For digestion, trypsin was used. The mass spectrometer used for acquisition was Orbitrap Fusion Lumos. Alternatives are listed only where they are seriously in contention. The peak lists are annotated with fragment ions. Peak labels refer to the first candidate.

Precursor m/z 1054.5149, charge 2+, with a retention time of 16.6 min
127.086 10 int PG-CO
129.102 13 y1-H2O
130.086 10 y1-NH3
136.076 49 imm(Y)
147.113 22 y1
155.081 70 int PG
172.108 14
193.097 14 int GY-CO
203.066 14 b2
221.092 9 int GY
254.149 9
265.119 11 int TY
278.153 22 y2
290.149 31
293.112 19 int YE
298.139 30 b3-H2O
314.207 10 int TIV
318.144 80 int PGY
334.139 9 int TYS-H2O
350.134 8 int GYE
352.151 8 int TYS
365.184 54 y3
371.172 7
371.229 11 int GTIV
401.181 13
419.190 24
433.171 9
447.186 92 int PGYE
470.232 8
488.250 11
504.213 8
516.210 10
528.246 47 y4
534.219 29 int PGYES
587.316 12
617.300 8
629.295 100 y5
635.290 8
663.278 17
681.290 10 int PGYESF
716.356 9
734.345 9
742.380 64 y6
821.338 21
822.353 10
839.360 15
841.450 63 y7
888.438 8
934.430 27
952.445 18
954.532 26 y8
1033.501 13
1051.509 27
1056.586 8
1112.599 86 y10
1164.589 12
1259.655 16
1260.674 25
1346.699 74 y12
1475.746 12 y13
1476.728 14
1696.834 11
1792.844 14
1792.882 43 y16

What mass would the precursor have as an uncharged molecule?
The neutral mass is 2107.015 Da, from (m/z − 1.00728) × 2.

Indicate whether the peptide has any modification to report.
No modifications to list.

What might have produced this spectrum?
DSLPGYESFGTIVITYSMK [near certain]

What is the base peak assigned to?
The peak at m/z 629.295 is y5: the last 5 residues (TYSMK), charge 1+.

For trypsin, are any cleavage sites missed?
No, none.